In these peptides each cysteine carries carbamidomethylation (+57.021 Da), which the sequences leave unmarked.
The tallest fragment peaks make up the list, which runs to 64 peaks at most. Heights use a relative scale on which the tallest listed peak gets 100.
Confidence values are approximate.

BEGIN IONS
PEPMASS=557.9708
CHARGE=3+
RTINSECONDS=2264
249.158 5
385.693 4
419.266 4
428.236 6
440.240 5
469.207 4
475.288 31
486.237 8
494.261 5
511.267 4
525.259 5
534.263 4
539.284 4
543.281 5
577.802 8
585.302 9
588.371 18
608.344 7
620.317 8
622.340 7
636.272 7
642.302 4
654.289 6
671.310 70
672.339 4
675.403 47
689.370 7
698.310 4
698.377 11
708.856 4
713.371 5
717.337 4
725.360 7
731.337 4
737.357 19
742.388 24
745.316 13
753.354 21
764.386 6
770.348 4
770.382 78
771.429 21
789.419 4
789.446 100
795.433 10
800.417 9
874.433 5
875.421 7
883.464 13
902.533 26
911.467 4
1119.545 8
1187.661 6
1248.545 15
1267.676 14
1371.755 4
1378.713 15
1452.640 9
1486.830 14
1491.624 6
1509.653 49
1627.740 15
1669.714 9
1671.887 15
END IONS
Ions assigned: 475.288 y5; 588.371 y6 +I; 675.403 y7 +S; 789.446 y8 +N; 902.533 y9 +I; 1486.830 y14; 671.310 b6; 770.382 b7 +V; 385.693 b7++; 883.464 b8 +I; 771.429 y8-H2O; 654.289 b6-NH3; 753.354 b7-NH3; 534.263 b10-NH3++; 742.388 a7
Candidates, best first:
1) GQNKDQVINSIGALSK (toss-up)
2) GQNKDQVLNSIGALSK (toss-up)
These differ only by I and L, which have the same mass.
Observed mass: 1670.891 Da
Probable co-eluting peptide: YGGFMENHDFQATR/3 at m/z 558.24, with 737.357 y6; 1248.545 y10; 1452.640 y12; 1509.653 y13

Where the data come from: This one is from Adineta vaga. The sample: material: whole animal soluble protein extract. The peptides come from proteins digested with trypsin. The spectra were recorded on timsTOF Pro.